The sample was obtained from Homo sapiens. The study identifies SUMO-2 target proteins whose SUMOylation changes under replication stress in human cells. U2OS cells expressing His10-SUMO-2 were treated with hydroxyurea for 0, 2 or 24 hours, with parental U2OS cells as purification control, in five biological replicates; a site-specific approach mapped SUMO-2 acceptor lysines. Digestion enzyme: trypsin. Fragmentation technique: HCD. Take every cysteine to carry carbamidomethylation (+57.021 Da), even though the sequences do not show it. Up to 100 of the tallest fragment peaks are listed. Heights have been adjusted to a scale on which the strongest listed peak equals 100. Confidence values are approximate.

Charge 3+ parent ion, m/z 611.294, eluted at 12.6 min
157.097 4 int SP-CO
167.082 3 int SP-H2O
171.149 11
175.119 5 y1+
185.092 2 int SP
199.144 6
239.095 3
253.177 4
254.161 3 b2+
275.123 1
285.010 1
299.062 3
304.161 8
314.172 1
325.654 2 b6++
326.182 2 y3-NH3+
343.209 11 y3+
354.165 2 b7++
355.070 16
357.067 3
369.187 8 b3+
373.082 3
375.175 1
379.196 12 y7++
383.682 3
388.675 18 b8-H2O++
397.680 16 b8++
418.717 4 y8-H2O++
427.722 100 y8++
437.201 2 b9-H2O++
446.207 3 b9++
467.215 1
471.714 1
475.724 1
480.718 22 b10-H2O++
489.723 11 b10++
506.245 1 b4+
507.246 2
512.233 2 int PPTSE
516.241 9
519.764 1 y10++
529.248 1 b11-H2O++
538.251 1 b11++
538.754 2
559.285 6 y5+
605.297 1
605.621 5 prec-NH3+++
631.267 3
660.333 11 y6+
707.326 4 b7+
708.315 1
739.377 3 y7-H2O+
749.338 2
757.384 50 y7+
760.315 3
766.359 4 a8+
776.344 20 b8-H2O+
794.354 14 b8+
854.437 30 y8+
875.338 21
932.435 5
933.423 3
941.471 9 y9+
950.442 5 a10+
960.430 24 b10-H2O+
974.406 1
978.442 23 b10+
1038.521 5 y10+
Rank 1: RPDHSGGSPSPPTSEPAR - very high
Modified residues: none | Bonds covered: 13 of 17 | Protein's organism: Homo sapiens | Precursor neutral mass: 1830.860 Da | Order taken from the database: R1-P2, S5-G6, S14-E15, P16-A17